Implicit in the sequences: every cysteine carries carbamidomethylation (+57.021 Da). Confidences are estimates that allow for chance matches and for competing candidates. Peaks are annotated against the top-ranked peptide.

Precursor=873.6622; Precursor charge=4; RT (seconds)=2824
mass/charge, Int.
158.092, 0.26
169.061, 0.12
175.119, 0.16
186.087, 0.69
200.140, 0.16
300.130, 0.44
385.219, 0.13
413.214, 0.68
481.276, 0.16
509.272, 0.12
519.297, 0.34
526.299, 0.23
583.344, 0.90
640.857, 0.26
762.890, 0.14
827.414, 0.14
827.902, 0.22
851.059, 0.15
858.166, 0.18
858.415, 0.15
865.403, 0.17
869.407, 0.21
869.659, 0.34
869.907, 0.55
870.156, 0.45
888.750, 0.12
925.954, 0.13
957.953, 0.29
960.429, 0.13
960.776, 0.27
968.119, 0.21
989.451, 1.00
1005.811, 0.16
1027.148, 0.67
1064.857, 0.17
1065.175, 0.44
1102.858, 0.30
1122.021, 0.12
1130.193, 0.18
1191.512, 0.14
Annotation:
a2	158.092
b2-NH3	169.061
y1	175.119
b2	186.087
b3	300.130
y7-NH3 2+	385.219
b4	413.214
b5-NH3	509.272
y10 2+	519.297
b5	526.299
y11 2+	583.344
y12 2+	640.857
y14 2+	762.890
y15 2+	827.414
precursor-NH3 4+	869.407
precursor-NH3 4+ isotope	869.659
precursor-NH3 4+ 2nd isotope	869.907
precursor-NH3 4+ 3rd isotope	870.156
y17-CH4SO 2+	925.954
y17 2+	957.953
y27 3+	989.451
y28 3+	1027.148
y30 3+	1102.858
y20 2+	1122.021
Candidates: {"NANLISTDIAVDNDVNM(ox)EEDDKPGPSRPATVR with a sodium ion in place of a proton (+21.982 Da); the site is not settled": 0.40}

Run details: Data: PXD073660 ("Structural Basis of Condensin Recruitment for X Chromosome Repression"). The material is from Caenorhabditis elegans. The sample: treatment: BS3 cross-linking; dose: 0.5 mM BS3; extract: in-gel trypsin digest of cross-linked bands. Protease: trypsin. Instrument of acquisition: Orbitrap Ascend.